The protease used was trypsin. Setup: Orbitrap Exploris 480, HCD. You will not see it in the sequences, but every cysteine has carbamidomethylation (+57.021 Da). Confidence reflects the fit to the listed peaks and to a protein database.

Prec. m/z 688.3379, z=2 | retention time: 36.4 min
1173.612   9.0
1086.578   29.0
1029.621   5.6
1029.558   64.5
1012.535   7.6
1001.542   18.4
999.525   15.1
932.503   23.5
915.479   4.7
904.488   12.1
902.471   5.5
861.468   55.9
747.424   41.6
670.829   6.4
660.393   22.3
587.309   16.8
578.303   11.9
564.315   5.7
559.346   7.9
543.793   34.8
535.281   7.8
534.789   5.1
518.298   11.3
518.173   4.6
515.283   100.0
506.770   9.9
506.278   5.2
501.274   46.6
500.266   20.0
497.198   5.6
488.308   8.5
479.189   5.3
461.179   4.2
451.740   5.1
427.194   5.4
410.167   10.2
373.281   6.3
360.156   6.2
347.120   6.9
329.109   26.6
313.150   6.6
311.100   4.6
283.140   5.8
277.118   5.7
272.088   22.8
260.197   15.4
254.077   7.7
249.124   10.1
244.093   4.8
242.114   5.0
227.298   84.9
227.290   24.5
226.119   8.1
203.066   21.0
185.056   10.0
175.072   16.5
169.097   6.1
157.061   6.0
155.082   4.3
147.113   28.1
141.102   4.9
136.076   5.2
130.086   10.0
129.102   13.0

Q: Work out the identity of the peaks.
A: y1 +K at 147.113, y2 +L at 260.197, y3 +L at 373.281, y4 +D at 488.308, y5 +A at 559.346, y6 +T at 660.393, y7 +S at 747.424, y8 +N at 861.468, y9 +A at 932.503, y10 +P at 1029.558, y10^2 at 515.283, y11 +G at 1086.578, y11^2 at 543.793, y12 +S at 1173.612, y12^2 at 587.309, b2 +DS at 203.066, b4 +SG at 347.120, y1-H2O at 129.102, y1-NH3 at 130.086, y9-NH3 at 915.479, y10-NH3 at 1012.535, y10-H2O^2 at 506.278, y10-NH3^2 at 506.770, y11-H2O^2 at 534.789, y11-NH3^2 at 535.281, y12-H2O^2 at 578.303, b2-H2O at 185.056, b3-H2O at 272.088, b4-H2O at 329.109, b6-H2O at 497.198, a2 at 175.072, internal-PA-CO at 141.102, internal-GP at 155.082, internal-PA at 169.097, internal-GPA at 226.119, internal-SGP at 242.114, internal-PAN at 283.140, internal-SGPA at 313.150

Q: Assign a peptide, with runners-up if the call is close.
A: DSSGPANSTADLLK
Reliability: almost certain